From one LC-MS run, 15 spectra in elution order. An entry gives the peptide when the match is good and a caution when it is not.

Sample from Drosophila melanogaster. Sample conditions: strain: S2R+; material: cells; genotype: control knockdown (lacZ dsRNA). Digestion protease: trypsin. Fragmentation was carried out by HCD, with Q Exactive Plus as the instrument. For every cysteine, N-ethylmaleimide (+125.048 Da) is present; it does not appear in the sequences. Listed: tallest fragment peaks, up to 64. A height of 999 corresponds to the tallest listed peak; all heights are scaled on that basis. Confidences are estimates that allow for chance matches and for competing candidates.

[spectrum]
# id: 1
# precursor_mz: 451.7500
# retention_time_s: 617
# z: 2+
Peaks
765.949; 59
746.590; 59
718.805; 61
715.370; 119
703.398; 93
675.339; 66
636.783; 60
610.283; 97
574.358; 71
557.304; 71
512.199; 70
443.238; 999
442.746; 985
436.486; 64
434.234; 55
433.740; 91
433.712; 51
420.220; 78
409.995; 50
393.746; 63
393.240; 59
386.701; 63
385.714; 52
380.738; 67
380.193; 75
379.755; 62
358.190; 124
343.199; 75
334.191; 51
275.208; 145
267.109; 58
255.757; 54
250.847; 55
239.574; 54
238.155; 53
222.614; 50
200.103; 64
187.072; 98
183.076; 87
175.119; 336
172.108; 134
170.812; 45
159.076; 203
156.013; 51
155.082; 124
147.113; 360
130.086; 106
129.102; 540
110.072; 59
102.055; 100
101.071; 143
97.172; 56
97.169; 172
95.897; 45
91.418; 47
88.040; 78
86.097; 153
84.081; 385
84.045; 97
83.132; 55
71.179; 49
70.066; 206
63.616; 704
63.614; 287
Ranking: unassigned
Precursor neutral mass: 901.485 Da

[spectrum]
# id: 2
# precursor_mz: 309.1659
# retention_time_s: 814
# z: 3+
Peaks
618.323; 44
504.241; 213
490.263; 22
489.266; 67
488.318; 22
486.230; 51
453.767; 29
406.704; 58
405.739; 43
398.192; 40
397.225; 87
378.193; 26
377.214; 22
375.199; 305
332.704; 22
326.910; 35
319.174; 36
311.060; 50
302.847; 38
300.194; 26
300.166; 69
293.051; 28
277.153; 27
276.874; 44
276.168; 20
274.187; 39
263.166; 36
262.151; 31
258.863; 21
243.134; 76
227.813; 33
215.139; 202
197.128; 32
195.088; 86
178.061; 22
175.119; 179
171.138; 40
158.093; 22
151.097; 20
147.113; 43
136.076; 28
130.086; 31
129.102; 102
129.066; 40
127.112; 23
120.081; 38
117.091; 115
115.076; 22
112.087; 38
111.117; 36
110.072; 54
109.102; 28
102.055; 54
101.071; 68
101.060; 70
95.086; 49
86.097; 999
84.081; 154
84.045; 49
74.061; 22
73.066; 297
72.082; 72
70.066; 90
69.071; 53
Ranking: {"LGHQSEVR": 0.90}
Intensity explained: 36%
Backbone bonds with an ion: 6 of 7
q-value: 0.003
Protein match: GH01043p (Dmel\CG8064, Q9VE98)
Organism: Drosophila melanogaster
Precursor neutral mass: 924.476 Da
Fragment assignments:
m/z 86.097: imm L/I
m/z 175.119: y1
m/z 72.082: imm V
m/z 101.071: imm Q
m/z 406.704: y7^2+
m/z 102.055: imm E
m/z 110.072: imm H
m/z 84.045: imm E-H2O
m/z 618.323: y5
m/z 398.192: y7-NH3^2+
m/z 274.187: y2
m/z 112.087: imm R-NH3
m/z 378.193: y6^2+
m/z 158.093: y1-NH3
m/z 490.263: y4

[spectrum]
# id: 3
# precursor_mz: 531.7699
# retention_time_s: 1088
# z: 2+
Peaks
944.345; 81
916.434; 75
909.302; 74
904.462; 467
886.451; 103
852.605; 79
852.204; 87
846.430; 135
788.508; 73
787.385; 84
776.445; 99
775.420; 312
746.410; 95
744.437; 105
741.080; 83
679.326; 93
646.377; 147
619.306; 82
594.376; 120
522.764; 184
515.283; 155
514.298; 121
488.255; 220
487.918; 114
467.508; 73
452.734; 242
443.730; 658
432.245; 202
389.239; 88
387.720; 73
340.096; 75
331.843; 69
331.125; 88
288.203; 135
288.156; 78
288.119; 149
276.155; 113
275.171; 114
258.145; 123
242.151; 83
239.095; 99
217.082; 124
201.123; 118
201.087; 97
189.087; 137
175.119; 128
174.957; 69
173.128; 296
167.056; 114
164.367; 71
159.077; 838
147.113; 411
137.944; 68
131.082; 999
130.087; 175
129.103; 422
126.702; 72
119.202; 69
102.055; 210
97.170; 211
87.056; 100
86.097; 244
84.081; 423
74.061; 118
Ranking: {"EASEKELEK": 0.90}
Intensity explained: 29%
Backbone bonds with an ion: 6 of 8
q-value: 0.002
Protein match: Phosphatidylinositol 5-phosphate 4-kinase, isoform A (PIP4K, Q8SXX1)
Organism: Drosophila melanogaster
Precursor neutral mass: 1061.525 Da
Fragment assignments:
m/z 84.081: imm K-NH3
m/z 129.103: y1-H2O
m/z 147.113: y1
m/z 775.420: y6
m/z 86.097: imm L/I
m/z 102.055: a1
m/z 522.764: precursor-H2O^2+
m/z 130.087: y1-NH3
m/z 288.119: b3
m/z 646.377: y5
m/z 258.145: y2-H2O
m/z 276.155: y2
m/z 201.087: b2
m/z 389.239: y3
m/z 787.385: b7
m/z 916.434: b8

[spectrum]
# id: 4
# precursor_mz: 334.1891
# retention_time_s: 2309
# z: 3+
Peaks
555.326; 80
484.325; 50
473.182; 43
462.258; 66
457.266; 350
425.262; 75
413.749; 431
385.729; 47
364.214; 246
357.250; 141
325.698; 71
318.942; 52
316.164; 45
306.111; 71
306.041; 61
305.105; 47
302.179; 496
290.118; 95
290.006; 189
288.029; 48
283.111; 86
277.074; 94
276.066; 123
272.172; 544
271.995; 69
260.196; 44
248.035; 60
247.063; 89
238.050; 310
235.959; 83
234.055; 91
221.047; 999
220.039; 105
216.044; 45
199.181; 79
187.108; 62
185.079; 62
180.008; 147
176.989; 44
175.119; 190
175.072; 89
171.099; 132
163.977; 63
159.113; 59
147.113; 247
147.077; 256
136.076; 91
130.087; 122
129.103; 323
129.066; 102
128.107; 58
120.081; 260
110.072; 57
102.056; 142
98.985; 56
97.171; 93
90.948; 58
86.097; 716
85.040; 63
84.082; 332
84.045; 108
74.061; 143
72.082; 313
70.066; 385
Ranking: {"SSVGIREPR": 0.70}
Precursor neutral mass: 999.545 Da
Fragment assignments:
m/z 86.097: imm L/I
m/z 272.172: y2
m/z 413.749: y7^2+
m/z 70.066: imm P
m/z 457.266: y8^2+
m/z 72.082: imm V
m/z 147.077: a2
m/z 364.214: y6^2+
m/z 175.119: y1
m/z 102.056: imm E
m/z 84.045: imm E-H2O
m/z 175.072: b2

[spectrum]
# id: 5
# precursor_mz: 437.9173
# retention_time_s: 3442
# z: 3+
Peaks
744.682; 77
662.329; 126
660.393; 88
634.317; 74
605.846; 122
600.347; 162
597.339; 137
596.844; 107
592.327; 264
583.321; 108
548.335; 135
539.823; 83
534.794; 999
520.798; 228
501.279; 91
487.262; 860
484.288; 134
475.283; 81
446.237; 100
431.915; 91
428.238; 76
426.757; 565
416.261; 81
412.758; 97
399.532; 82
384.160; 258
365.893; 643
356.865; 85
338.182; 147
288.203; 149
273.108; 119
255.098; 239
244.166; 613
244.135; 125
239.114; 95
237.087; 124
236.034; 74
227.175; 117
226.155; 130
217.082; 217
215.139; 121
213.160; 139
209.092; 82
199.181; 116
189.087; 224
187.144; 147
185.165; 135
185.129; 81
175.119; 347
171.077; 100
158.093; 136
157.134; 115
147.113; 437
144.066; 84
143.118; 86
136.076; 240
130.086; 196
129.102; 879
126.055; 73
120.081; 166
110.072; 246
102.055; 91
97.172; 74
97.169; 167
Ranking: {"TDLRPSRLEPK": 0.85}
Intensity explained: 41%
Backbone bonds with an ion: 5 of 10
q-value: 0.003
Protein match: Su(Var)2-HP2, isoform A (Su(var)2-HP2, A1Z9S6)
Organism: Drosophila melanogaster
Precursor neutral mass: 1310.730 Da
Fragment assignments:
m/z 534.794: b9^2+
m/z 129.102: y1-H2O
m/z 365.893: y9^3+
m/z 244.166: y2
m/z 147.113: y1
m/z 189.087: a2
m/z 217.082: b2
m/z 130.086: y1-NH3
m/z 597.339: y10-NH3^2+
m/z 548.335: y9^2+
m/z 226.155: y2-H2O
m/z 605.846: y10^2+
m/z 583.321: b5
m/z 596.844: y10-H2O^2+
m/z 102.055: imm E
m/z 431.915: precursor-H2O^3+
m/z 539.823: y9-NH3^2+

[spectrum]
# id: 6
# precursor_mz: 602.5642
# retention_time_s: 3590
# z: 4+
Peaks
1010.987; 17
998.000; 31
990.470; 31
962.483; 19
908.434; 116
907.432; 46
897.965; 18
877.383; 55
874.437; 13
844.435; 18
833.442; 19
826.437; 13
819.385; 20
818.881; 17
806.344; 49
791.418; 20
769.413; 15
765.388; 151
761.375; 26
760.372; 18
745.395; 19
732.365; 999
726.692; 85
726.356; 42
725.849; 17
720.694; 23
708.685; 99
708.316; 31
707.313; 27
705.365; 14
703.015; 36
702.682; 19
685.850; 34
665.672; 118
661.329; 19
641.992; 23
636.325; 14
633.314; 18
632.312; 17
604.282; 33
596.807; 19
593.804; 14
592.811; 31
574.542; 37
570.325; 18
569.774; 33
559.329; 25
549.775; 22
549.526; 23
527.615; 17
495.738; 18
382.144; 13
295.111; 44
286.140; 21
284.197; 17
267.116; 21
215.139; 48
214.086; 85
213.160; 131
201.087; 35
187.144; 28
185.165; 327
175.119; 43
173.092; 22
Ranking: no peptide assigned
Precursor neutral mass: 2406.228 Da

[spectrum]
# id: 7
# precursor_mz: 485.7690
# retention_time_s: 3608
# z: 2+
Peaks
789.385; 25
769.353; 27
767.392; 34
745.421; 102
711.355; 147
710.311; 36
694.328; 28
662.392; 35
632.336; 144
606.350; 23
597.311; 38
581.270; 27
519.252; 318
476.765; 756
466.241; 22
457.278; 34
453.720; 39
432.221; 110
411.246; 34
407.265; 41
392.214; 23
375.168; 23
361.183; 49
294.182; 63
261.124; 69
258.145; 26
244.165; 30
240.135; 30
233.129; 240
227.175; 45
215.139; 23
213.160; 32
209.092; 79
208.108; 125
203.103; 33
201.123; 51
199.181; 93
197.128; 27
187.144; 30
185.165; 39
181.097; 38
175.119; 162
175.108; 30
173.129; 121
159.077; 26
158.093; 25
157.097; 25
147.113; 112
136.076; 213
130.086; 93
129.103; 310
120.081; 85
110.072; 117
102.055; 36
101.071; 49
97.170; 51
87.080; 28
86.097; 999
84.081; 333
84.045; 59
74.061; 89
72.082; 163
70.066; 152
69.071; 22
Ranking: {"QPILSAGER": 0.95}
Intensity explained: 54%
Backbone bonds with an ion: 6 of 8
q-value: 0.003
Protein match: Protein hobbit (hob, Q9VZS7)
Organism: Drosophila melanogaster
Precursor neutral mass: 969.523 Da
Fragment assignments:
m/z 86.097: imm L/I
m/z 476.765: precursor-H2O^2+
m/z 519.252: y5
m/z 175.119: y1
m/z 70.066: imm P
m/z 632.336: y6
m/z 208.108: b2-H2O
m/z 173.129: internal-LS-CO
m/z 432.221: y4
m/z 745.421: y7
m/z 199.181: internal-IL-CO
m/z 209.092: b2-NH3
m/z 84.045: imm E-H2O
m/z 201.123: internal-LS
m/z 361.183: y3
m/z 101.071: a1
m/z 227.175: internal-IL
m/z 102.055: imm E
m/z 159.077: internal-SA
m/z 158.093: y1-NH3

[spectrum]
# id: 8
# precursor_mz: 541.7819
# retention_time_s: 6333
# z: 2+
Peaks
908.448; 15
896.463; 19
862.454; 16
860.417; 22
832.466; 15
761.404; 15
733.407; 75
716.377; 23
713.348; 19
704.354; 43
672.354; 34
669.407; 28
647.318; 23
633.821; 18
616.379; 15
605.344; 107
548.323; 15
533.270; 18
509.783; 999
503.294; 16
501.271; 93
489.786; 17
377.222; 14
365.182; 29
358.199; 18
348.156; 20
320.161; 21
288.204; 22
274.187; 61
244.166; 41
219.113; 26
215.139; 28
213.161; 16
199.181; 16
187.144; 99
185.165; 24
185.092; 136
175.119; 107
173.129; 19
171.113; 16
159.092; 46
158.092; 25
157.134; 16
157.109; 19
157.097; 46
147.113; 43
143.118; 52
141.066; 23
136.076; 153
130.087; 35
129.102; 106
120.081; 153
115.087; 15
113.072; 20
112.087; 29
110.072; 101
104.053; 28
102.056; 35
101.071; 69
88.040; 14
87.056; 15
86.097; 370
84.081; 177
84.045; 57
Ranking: unidentified
Precursor neutral mass: 1081.549 Da

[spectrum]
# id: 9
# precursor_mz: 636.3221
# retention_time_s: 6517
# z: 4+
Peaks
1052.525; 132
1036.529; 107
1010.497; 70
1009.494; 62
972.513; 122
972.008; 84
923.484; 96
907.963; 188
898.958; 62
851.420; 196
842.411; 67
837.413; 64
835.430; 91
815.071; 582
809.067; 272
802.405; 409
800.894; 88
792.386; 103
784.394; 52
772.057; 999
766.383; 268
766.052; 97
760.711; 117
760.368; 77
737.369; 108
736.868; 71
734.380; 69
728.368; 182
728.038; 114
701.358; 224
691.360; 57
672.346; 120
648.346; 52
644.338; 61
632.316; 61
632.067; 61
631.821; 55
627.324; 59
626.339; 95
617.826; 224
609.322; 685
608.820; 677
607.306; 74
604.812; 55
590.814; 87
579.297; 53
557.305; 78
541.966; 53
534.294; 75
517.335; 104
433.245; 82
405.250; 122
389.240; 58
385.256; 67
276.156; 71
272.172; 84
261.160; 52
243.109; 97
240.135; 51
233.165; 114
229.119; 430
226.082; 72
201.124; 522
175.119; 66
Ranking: none found
Precursor neutral mass: 2541.259 Da

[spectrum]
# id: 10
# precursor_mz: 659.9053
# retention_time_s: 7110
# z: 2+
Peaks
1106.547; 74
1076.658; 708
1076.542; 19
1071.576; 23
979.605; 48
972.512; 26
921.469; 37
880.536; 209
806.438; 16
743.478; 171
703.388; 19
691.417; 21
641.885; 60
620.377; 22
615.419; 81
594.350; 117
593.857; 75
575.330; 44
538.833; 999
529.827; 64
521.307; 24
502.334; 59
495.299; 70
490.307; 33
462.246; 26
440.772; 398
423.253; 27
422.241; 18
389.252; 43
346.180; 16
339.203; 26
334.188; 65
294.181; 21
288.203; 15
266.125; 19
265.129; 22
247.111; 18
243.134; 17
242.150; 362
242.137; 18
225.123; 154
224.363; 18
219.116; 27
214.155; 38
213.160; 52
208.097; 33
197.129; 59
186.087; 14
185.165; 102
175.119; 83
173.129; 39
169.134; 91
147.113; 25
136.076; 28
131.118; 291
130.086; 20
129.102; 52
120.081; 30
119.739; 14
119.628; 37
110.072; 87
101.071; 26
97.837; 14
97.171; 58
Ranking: none found
Precursor neutral mass: 1317.796 Da
Several fragments fit a peptide of similar m/z: LQPVHQILTLR, 2+, precursor 659.40. Ions: y1 175.119, b2 242.150, y2 288.203, b3 339.203, y3 389.252, y4 502.334, b5 575.330, y5 615.419, b6 703.388, y6 743.478, y7 880.536, y8 979.605, y9 1076.658

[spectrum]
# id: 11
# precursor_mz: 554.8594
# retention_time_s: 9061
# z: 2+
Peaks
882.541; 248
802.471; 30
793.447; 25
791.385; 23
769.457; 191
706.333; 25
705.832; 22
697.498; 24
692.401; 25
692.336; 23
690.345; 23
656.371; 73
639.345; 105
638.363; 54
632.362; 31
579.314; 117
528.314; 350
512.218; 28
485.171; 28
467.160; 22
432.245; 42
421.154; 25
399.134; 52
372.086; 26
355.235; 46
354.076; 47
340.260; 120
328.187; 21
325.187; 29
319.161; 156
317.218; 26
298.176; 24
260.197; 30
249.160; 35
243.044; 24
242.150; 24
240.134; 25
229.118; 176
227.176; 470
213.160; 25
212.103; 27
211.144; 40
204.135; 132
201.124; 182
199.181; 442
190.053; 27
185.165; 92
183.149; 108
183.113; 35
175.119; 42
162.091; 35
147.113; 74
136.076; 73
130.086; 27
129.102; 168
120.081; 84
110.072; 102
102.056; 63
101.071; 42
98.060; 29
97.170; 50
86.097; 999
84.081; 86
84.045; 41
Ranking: {"LLLLQPNLGK": 0.98}
Intensity explained: 63%
Backbone bonds with an ion: 7 of 9
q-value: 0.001
Protein match: Serine/threonine-protein kinase Smg1 (nonC, Q70PP2)
Organism: Drosophila melanogaster
Precursor neutral mass: 1107.704 Da
Fragment assignments:
m/z 86.097: imm L/I
m/z 227.176: b2
m/z 199.181: a2
m/z 528.314: y5
m/z 882.541: y8
m/z 769.457: y7
m/z 129.102: y1-H2O
m/z 204.135: y2
m/z 340.260: b3
m/z 639.345: y6-NH3
m/z 84.081: imm K-NH3
m/z 147.113: y1
m/z 656.371: y6
m/z 355.235: internal-LLQ
m/z 101.071: imm Q
m/z 84.045: imm Q-NH3
m/z 325.187: internal-PNL
m/z 130.086: y1-NH3
m/z 212.103: internal-PN
m/z 317.218: y3
m/z 242.150: internal-LQ

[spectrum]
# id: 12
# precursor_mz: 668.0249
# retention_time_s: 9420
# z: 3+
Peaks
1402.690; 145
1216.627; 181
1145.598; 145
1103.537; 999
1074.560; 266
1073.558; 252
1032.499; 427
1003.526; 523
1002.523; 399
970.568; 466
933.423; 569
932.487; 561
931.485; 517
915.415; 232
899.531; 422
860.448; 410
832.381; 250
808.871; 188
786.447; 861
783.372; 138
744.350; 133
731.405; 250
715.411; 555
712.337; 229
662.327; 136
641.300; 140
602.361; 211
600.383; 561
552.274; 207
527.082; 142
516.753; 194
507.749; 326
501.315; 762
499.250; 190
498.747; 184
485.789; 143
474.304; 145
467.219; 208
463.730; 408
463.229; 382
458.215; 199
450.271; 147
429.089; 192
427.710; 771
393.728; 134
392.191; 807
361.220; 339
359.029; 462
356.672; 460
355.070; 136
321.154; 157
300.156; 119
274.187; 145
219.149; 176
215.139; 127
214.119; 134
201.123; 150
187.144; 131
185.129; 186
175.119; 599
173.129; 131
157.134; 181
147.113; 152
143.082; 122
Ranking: not identified
Precursor neutral mass: 2001.053 Da
Several fragments fit a peptide of similar m/z: QNNAAAAAAAAAAAEEQISVR, 3+, precursor 666.67. Ions: y1 175.119, y2 274.187, y3 361.220, y4 474.304, y5 602.361, b7 641.300, b8 712.337, y6 731.405, b9 783.372, y7 860.448, y8 931.485, y9 1002.523, y10 1073.558

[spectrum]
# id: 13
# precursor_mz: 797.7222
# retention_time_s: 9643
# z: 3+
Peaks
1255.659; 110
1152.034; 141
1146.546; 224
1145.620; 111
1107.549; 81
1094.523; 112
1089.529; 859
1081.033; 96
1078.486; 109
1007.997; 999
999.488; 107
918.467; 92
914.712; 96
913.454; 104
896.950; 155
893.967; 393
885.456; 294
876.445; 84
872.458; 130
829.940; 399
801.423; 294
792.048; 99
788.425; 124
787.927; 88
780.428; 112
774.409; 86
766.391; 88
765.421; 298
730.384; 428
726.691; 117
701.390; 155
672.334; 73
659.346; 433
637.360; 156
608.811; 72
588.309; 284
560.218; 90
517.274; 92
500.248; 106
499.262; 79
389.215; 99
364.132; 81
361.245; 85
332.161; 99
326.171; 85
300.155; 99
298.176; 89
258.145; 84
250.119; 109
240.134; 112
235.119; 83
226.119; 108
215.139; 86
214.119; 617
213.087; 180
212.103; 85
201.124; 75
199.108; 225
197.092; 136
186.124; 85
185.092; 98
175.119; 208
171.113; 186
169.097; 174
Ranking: {"VNYCQEQQGSLEREIQTLK": 0.98}
Intensity explained: 48%
Backbone bonds with an ion: 9 of 18
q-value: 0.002
Protein match: Structural maintenance of chromosomes protein (glu, Q9U6I2)
Organism: Drosophila melanogaster
Precursor neutral mass: 2390.145 Da
Fragment assignments:
m/z 1007.997: y16^2+
m/z 1089.529: y17^2+
m/z 214.119: b2
m/z 829.940: y14^2+
m/z 893.967: y15^2+
m/z 765.421: y13^2+
m/z 885.456: y15-NH3^2+
m/z 1146.546: y18^2+
m/z 637.360: y11^2+
m/z 701.390: y12^2+
m/z 197.092: b2-NH3
m/z 726.691: y17^3+
m/z 240.134: internal-GSL-H2O
m/z 999.488: y16-NH3^2+
m/z 792.048: precursor-NH3^3+
m/z 215.139: internal-TL
m/z 361.245: y3
m/z 186.124: a2
m/z 258.145: internal-GSL
m/z 201.124: internal-SL
m/z 672.334: y16^3+

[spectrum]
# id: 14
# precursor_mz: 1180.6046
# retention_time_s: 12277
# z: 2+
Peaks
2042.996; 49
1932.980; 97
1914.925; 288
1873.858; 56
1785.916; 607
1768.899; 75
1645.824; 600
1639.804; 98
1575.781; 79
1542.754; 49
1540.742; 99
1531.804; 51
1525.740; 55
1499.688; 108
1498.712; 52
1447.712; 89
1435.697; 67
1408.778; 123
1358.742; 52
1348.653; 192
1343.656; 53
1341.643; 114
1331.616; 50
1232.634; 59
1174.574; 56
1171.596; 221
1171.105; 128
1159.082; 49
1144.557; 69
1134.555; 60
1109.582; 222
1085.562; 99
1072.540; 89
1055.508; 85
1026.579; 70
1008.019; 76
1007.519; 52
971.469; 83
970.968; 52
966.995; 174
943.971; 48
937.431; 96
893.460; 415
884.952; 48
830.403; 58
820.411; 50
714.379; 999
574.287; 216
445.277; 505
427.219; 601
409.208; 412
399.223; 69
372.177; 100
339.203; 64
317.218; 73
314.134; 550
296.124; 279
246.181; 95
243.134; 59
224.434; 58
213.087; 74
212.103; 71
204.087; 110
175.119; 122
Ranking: unassigned
Precursor neutral mass: 2359.195 Da

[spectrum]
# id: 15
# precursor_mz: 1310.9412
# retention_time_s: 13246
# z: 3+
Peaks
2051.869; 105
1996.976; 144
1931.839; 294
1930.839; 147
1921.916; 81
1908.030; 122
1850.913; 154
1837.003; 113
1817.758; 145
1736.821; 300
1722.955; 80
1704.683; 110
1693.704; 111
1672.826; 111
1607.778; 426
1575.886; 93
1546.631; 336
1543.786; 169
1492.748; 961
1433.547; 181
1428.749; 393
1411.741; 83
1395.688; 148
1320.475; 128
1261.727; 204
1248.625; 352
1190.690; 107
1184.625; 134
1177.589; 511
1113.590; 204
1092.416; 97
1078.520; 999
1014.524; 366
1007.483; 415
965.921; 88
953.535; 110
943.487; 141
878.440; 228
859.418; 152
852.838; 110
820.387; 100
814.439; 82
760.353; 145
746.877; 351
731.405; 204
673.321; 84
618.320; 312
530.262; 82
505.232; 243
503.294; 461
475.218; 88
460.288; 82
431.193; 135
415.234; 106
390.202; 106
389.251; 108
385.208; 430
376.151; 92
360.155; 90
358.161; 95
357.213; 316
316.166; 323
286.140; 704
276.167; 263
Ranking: unidentified
Precursor neutral mass: 3929.802 Da